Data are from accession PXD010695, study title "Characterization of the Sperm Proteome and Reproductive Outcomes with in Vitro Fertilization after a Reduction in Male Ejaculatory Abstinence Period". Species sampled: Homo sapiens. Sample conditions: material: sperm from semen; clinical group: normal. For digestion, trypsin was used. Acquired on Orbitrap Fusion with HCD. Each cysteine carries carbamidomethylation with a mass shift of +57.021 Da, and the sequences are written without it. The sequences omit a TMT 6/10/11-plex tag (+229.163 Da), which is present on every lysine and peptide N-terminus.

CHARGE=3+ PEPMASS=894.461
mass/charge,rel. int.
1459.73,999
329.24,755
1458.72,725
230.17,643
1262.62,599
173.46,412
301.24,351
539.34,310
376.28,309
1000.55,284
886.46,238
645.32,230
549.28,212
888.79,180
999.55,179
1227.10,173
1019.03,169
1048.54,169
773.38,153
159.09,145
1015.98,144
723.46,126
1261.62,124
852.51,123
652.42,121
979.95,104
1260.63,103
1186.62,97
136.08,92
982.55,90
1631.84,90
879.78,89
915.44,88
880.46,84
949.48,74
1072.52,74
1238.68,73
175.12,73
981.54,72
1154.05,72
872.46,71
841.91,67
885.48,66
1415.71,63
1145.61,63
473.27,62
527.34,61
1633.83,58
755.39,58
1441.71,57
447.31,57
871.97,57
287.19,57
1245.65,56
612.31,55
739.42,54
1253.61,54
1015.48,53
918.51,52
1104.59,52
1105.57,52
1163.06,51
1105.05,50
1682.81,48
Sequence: GWGDQLIWTQTYEEALYK plus a sodium ion in place of a proton (+21.982 Da), site not determined, 90%
From protein: Anterior gradient protein 2 homolog (AGR2, O95994)
Position in protein: 47-64
Neutral mass: 2680.361 Da
Interpreted peaks:
230.17	whole tag
539.34	y2
376.28	y1
886.46	b6
645.32	b4
888.79	precursor-17^3+
999.55	b7
1019.03	y14^2+
773.38	b5
159.09	Imm-W
723.46	y4
852.51	y5
652.42	y3
136.08	Imm-Y
981.54	b7-18
841.91	y11^2+
473.27	b2
287.19	b1
1105.05	y16^2+
1682.81	y11